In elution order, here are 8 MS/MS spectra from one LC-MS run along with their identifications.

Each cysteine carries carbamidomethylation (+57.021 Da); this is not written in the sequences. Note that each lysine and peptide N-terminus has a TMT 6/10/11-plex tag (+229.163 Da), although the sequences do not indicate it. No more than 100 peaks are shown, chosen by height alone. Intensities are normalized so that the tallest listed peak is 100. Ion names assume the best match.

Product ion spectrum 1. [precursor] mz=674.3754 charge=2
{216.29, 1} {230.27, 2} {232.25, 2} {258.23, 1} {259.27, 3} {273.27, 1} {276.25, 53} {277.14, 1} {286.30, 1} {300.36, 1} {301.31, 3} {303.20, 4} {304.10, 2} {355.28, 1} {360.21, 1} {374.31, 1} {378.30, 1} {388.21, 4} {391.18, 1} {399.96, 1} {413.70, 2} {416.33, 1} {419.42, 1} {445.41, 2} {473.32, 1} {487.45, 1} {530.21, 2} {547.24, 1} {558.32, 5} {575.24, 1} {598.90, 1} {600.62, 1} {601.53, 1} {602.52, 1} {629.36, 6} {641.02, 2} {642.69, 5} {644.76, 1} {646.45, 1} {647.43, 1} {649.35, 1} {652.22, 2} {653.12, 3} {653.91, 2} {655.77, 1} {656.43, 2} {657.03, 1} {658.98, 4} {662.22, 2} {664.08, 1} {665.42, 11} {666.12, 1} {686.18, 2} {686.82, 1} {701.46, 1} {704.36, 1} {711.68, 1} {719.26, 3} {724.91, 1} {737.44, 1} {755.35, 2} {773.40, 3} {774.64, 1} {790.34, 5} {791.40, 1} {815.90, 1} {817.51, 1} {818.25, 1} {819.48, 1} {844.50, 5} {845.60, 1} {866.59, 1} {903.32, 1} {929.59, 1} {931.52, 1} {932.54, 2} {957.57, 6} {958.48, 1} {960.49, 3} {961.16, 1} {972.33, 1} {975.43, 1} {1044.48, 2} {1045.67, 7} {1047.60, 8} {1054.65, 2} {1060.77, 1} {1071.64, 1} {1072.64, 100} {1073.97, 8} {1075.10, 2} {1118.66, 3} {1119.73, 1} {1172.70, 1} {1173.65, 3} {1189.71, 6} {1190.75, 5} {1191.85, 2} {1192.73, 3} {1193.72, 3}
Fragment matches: 276.25 -> y2 +TR; 719.26 -> y7; 790.34 -> y8 +A; 960.49 -> y10 +GL; 1047.60 -> y11 +S; 301.31 -> b1 +A; 388.21 -> b2 +S; 629.36 -> b5 +GLA; 844.50 -> b8 +GSA; 957.57 -> b9 +L; 1072.64 -> b10 +D; 1173.65 -> b11 +T; 1044.48 -> a10; 665.42 -> prec-H2O^2; 791.40 -> y8+i; 845.60 -> b8+i; 958.48 -> b9+i
Proposed peptide: ASGLAGSALDTR
Assignment confidence: 0.99

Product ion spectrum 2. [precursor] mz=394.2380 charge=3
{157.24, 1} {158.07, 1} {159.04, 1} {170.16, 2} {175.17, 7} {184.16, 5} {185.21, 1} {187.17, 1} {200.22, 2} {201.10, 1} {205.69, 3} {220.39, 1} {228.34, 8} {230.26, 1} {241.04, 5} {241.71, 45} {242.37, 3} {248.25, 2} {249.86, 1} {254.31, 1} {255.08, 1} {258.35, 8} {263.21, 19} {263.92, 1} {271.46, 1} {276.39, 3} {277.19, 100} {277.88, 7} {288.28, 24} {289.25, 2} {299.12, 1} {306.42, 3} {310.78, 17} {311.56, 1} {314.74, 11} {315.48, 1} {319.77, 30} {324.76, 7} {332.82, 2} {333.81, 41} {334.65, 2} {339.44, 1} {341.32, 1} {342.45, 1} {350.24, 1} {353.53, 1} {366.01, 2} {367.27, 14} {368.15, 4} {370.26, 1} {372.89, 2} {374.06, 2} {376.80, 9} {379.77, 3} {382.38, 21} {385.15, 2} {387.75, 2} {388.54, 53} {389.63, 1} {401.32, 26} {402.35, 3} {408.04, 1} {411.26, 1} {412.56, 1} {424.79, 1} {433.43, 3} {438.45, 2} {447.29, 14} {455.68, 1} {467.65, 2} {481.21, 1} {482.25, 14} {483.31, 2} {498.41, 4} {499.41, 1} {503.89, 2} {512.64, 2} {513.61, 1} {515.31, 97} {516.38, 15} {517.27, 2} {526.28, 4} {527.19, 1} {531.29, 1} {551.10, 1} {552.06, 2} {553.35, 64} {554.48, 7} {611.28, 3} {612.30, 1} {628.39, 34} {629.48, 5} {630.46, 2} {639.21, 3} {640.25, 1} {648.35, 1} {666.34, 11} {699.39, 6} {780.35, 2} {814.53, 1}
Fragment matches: 175.17 -> y1 +R; 288.28 -> y2 +L; 401.32 -> y3 +L; 515.31 -> y4 +N; 258.35 -> y4^2; 628.39 -> y5 +L; 314.74 -> y5^2; 699.39 -> y6 +A; 367.27 -> b1 +H; 184.16 -> b1^2; 482.25 -> b2 +D; 241.71 -> b2^2; 553.35 -> b3 +A; 277.19 -> b3^2; 666.34 -> b4 +L; 333.81 -> b4^2; 780.35 -> b5 +N; 447.29 -> b6^2 +L; 503.89 -> b7^2 +L; 324.76 -> b4-H2O^2; 388.54 -> prec-H2O^3; 368.15 -> b1+i; 402.35 -> y3+i; 483.31 -> b2+i; 516.38 -> y4+i; 554.48 -> b3+i; 629.48 -> y5+i
Proposed peptide: HDALNLLR
Assignment confidence: 0.99

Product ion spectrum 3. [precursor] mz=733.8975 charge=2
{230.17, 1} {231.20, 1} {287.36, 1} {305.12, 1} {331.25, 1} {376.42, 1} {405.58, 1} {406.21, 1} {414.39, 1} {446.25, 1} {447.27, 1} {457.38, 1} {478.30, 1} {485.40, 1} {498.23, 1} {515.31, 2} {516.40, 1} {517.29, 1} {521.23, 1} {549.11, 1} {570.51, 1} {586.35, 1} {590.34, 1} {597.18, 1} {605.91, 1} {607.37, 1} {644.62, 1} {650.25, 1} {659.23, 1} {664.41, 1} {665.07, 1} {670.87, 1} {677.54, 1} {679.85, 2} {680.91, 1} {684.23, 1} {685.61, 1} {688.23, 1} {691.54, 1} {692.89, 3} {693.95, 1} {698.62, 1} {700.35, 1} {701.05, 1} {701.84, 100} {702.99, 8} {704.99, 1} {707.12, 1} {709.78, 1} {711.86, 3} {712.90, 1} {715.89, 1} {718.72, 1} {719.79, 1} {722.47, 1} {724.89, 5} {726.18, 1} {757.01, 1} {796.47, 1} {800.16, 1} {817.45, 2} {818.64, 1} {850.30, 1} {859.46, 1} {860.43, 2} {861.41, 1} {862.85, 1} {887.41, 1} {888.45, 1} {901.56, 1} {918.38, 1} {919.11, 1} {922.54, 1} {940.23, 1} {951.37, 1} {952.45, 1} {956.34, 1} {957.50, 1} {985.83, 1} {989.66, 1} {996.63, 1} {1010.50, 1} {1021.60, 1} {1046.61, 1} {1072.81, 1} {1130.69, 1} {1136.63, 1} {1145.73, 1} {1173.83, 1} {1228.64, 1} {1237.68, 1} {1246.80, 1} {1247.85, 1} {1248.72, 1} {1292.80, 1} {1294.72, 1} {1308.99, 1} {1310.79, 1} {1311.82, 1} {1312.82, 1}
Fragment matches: 817.45 -> y7; 724.89 -> prec-H2O^2; 818.64 -> y7+i
Proposed peptide: TM(ox)ATPLPSTFR
Assignment confidence: 0.90

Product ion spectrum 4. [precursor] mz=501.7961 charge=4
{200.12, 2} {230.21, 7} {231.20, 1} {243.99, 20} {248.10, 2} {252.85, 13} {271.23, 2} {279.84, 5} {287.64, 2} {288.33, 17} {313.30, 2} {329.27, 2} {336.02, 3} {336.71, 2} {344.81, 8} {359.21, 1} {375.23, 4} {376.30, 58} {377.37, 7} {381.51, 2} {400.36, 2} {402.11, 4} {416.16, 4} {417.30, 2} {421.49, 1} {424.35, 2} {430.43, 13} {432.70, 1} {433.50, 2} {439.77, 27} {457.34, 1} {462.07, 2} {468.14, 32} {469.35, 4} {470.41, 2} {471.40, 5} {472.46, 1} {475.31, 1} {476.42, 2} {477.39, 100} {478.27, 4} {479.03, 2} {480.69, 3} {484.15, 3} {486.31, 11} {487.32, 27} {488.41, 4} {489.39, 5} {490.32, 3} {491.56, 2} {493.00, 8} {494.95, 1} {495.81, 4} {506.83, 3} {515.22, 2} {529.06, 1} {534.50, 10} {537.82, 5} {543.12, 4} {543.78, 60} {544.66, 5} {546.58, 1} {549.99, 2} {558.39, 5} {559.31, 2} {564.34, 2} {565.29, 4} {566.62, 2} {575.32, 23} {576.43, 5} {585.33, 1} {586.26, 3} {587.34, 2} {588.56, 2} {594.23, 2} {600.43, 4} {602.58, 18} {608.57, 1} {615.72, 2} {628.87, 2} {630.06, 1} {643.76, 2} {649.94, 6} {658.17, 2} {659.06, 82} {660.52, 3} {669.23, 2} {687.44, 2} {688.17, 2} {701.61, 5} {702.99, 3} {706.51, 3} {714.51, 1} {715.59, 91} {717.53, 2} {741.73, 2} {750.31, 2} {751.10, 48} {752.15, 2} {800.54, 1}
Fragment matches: 376.30 -> y1 +K; 252.85 -> y2^2 +Q; 575.32 -> y3 +A; 288.33 -> y3^2; 344.81 -> y4^2 +L; 534.50 -> y7^2 +HEL; 471.40 -> b3 +GLA; 600.43 -> b4 +E; 602.58 -> b9^2; 659.06 -> b10^2 +L; 439.77 -> b10^3; 715.59 -> b11^2 +L; 477.39 -> b11^3; 751.10 -> b12^2 +A; 543.78 -> b13^3 +Q; 486.31 -> y2-H2O; 487.32 -> y2-NH3; 377.37 -> y1+i; 472.46 -> b3+i; 488.41 -> y2-NH3+i; 576.43 -> y3+i
Proposed peptide: GLAESLHHELLAQK
Assignment confidence: 0.99

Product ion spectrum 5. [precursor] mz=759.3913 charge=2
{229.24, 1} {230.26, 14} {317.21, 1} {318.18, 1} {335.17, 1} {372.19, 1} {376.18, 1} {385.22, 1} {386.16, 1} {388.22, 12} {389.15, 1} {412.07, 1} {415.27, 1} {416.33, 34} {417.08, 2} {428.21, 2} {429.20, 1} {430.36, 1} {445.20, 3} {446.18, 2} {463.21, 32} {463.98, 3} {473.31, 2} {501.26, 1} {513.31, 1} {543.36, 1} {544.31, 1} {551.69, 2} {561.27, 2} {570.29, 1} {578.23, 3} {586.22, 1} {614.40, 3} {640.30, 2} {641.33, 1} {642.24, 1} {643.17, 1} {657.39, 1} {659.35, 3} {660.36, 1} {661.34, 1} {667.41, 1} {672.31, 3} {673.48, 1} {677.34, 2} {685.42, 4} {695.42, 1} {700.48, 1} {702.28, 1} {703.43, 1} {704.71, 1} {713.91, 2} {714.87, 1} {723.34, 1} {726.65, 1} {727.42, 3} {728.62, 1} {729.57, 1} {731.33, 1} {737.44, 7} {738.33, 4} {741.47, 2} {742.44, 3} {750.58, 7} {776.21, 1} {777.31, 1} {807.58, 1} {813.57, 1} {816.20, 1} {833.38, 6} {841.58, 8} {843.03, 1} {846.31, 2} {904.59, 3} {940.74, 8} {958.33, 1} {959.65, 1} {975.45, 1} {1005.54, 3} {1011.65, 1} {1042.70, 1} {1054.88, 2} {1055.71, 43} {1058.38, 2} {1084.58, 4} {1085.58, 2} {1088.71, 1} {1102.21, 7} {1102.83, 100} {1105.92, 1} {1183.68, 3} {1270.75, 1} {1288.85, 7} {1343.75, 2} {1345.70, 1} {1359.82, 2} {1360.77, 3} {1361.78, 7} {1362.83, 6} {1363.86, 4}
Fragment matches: 463.21 -> y3 +QCR; 578.23 -> y4 +D; 677.34 -> y5 +V; 833.38 -> y7 +GV; 904.59 -> y8 +A; 1005.54 -> y9 +T; 1102.83 -> y10 +P; 416.33 -> b1 +W; 614.40 -> b3 +PT; 685.42 -> b4 +A; 742.44 -> b5 +G; 841.58 -> b6 +V; 940.74 -> b7 +V; 1055.71 -> b8 +D; 1183.68 -> b9 +Q; 445.20 -> y3-H2O; 561.27 -> y4-NH3; 659.35 -> y5-H2O; 1084.58 -> y10-H2O; 388.22 -> a1; 750.58 -> prec-H2O^2
Proposed peptide: WPTAGVVDQCR
Assignment confidence: 0.99

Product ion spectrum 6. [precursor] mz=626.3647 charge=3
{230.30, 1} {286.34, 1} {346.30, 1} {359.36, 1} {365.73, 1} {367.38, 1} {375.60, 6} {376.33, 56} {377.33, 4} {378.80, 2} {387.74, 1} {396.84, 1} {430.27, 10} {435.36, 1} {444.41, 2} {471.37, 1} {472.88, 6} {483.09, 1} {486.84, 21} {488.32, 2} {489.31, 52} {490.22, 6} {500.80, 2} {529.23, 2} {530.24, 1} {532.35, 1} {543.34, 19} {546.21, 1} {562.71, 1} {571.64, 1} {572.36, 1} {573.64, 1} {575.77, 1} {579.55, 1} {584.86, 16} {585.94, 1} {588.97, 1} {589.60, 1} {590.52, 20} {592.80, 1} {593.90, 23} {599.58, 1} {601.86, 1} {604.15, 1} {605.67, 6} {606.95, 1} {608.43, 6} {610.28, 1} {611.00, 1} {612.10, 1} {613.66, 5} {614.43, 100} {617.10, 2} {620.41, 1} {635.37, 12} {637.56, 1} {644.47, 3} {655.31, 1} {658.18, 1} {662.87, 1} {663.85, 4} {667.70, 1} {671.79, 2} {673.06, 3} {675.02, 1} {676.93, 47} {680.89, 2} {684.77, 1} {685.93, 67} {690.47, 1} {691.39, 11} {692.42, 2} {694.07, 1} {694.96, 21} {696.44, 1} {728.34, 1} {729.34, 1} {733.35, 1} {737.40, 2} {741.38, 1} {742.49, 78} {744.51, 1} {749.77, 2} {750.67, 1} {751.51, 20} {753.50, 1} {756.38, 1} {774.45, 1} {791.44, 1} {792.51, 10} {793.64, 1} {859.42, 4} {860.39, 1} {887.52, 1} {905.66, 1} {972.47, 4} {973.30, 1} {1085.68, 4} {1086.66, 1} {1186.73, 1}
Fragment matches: 376.33 -> y1 +K; 489.31 -> y2 +L; 590.52 -> y3 +T; 691.39 -> y4 +T; 792.51 -> y5 +T; 859.42 -> b5; 430.27 -> b5^2; 972.47 -> b6 +L; 486.84 -> b6^2; 1085.68 -> b7 +L; 543.34 -> b7^2; 593.90 -> b8^2 +T; 644.47 -> b9^2 +T; 694.96 -> b10^2 +T; 751.51 -> b11^2 +L; 584.86 -> b8-H2O^2; 635.37 -> b9-H2O^2; 685.93 -> b10-H2O^2; 742.49 -> b11-H2O^2; 377.33 -> y1+i; 490.22 -> y2+i; 692.42 -> y4+i; 793.64 -> y5+i; 860.39 -> b5+i; 973.30 -> b6+i; 1086.66 -> b7+i
Proposed peptide: HYVDDLLTTTLK
Assignment confidence: 0.99

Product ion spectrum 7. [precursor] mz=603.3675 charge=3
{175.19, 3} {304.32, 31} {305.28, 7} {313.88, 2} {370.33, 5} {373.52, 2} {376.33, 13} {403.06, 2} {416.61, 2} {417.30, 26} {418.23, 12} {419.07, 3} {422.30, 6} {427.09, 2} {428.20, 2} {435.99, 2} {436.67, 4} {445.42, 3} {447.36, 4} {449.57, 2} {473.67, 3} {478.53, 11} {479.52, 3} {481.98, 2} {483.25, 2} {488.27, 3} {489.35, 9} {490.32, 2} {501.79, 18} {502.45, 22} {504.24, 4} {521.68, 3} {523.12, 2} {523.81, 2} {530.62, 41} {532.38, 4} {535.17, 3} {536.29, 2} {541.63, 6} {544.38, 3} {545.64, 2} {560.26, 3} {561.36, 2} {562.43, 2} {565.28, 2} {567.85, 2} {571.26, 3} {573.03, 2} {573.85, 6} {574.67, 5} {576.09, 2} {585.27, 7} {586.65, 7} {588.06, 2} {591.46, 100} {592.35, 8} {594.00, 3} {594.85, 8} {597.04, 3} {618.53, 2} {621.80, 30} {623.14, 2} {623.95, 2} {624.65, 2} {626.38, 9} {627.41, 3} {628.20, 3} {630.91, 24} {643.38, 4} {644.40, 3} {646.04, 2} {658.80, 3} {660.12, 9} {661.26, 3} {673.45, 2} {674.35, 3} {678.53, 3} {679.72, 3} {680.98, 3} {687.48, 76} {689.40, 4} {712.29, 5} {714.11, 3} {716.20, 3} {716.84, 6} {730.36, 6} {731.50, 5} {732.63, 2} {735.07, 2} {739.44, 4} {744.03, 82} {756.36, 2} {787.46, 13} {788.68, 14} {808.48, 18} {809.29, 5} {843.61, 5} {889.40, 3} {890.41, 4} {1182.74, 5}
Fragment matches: 376.33 -> y1 +K; 489.35 -> y2 +L; 626.38 -> y3 +H; 739.44 -> y4 +L; 597.04 -> y8^2; 730.36 -> b4; 1182.74 -> b8; 591.46 -> b8^2; 660.12 -> b9^2 +H; 712.29 -> b4-H2O; 490.32 -> y2+i; 627.41 -> y3+i
Proposed peptide: ECPNLLLLHLK
Assignment confidence: 0.90

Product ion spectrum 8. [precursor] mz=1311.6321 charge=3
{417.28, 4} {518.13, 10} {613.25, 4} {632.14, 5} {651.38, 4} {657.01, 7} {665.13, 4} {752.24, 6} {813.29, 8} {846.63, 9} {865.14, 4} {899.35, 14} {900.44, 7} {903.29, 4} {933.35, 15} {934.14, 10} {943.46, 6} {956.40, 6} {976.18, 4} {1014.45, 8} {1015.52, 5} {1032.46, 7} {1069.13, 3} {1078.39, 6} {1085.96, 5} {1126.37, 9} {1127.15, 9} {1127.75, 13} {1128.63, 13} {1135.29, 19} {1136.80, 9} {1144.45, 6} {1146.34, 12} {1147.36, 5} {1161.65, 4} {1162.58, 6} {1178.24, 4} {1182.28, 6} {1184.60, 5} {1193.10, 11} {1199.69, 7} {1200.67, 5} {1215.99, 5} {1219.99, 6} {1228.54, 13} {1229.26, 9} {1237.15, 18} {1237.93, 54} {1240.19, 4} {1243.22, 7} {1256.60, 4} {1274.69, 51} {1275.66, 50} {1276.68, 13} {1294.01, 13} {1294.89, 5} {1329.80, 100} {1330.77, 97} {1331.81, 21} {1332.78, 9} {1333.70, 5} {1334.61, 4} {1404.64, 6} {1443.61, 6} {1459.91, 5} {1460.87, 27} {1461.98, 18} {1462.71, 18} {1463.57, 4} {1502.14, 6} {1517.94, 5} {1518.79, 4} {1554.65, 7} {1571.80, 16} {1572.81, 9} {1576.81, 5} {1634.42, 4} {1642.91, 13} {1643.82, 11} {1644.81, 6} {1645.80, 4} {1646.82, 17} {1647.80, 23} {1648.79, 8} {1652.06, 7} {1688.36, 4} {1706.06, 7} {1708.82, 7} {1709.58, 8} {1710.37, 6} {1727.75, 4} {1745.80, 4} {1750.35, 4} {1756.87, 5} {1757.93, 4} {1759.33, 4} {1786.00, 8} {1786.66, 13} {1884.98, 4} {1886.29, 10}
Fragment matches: 417.28 -> y4; 846.63 -> y8; 1161.65 -> y11 +EVS; 1329.80 -> y13 +PA; 1646.82 -> y16 +DAM; 1146.34 -> y22^2; 1237.93 -> y24^2 +LA; 1517.94 -> y30^2; 651.38 -> b4; 956.40 -> b7 +TFG; 1127.75 -> b9 +GN; 1274.69 -> b10 +F; 1571.80 -> b13 +PSL; 1642.91 -> b14 +A; 1884.98 -> b16 +LE; 1237.15 -> b22^2; 1229.26 -> y24-H2O^2; 1256.60 -> b10-H2O; 1135.29 -> b20-H2O^2; 1460.87 -> y14 or y28^2; 1275.66 -> b10+i; 1330.77 -> y13+i; 1572.81 -> b13+i; 1643.82 -> b14+i
Proposed peptide: YNSGTFGGNFPSLALESESVDAMPAEVSSQLTANGR
Assignment confidence: 0.99

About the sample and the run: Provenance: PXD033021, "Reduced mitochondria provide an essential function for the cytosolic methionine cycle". Taxon: Paratrimastix pyriformis. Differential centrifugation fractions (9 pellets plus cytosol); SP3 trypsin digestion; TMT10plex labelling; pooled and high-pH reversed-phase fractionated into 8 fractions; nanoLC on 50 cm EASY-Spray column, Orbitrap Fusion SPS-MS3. Experimental condition: material: cells; tmt channels: differential centrifugation subcellular fractions (LOPIT). The peptides come from proteins digested with trypsin. The mass spectrometer used was Orbitrap Fusion, with CID as the fragmentation method. Expect fragment mass errors of up to 0.5 m/z.